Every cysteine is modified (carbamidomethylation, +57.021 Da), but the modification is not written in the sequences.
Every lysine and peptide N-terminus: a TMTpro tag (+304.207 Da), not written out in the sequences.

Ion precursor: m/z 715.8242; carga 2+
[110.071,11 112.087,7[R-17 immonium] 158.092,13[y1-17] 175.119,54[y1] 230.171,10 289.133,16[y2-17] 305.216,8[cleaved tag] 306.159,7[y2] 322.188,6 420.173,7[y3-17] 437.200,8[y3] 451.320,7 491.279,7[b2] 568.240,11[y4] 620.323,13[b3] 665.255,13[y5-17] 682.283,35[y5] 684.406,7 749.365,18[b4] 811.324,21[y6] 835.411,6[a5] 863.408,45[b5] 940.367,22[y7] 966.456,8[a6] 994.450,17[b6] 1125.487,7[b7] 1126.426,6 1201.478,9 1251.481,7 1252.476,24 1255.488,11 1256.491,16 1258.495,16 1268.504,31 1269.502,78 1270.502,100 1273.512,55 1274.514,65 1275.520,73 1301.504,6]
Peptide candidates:
1. GEEENMMMR (firm)
Modified residues: only the fixed ones | Monoisotopic mass: 1429.6324 Da | Intensity explained: 39% | Cleavages seen: 7 of 8 | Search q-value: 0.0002 | Protein match: Probable ATP-dependent RNA helicase DDX20 (DDX20, Q9UHI6) | Residues: 416-424 | Taxon: Homo sapiens | Precursor neutral mass: 1429.634 Da

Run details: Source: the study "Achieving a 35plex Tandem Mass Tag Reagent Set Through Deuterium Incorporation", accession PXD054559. The sample under study is from Homo sapiens. Sample details: material: cells. Peptides were generated by digestion with trypsin. Fragmentation was carried out by HCD.